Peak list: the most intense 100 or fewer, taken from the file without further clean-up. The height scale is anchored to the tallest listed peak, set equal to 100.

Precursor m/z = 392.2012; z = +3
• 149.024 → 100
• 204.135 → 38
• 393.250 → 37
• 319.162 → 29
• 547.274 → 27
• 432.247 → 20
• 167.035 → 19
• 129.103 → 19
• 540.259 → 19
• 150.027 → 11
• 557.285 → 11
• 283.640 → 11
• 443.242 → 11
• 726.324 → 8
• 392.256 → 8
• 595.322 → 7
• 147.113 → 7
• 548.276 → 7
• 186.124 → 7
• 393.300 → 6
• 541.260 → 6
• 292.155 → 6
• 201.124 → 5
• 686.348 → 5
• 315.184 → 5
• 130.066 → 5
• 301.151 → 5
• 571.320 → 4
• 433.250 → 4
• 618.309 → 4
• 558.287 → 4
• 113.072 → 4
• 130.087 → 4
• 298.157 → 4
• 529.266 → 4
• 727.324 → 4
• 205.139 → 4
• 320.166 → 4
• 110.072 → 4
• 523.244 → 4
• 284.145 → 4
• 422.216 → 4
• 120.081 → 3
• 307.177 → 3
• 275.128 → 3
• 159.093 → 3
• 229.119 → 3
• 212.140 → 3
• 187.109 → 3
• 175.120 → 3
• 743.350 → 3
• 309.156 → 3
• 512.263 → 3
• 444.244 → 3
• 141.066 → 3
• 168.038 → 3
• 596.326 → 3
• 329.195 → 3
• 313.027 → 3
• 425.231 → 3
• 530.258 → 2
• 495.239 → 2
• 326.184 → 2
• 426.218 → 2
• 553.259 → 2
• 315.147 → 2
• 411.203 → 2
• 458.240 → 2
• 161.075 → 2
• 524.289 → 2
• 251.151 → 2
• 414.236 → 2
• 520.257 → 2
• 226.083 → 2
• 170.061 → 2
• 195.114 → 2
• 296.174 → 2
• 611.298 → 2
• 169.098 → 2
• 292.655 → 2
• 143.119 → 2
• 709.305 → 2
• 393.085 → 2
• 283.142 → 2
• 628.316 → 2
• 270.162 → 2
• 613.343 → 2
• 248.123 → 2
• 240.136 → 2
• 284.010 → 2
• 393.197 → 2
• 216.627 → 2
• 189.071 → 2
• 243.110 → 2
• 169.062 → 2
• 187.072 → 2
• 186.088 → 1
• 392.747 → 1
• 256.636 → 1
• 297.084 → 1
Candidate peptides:
- KWQNADLN(deam)GK 99%
Calculated monoisotopic mass: 1173.5778 Da | Precursor mass error: +3.3 ppm | Bond coverage: 8 of 9 | Species: Homo sapiens | Precursor neutral mass: 1173.582 Da
Annotation: y2 at 204.14, y3 at 319.16, y5 at 547.27, y4 at 432.25, y1-H2O at 129.10, b4-NH3 at 540.26, b4 at 557.29, b3 at 443.24, b6-NH3 at 726.32, y1 at 147.11, y5 isotope at 548.28, y2-H2O at 186.12, b4-NH3 isotope at 541.26, int DL-CO at 201.12, b2 at 315.18, y3-H2O at 301.15, y4 isotope at 433.25, y6 at 618.31, b4 isotope at 558.29, y1-NH3 at 130.09, b2-NH3 at 298.16, y5-H2O at 529.27, b6-NH3 isotope at 727.32, y2 isotope at 205.14, y3 isotope at 320.17, imm(W) at 159.09, int DL at 229.12, y2-NH3 at 187.11, b6 at 743.35, b3 isotope at 444.24, b3-H2O at 425.23, b3-NH3 at 426.22, int WQ at 315.15, y4-H2O at 414.24, b5-NH3 at 611.30, y4++ at 216.63, int QN at 243.11, int AD at 187.07, int NA at 186.09

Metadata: Material from Homo sapiens was analysed. Digestion protease: trypsin. The data were collected using HCD fragmentation.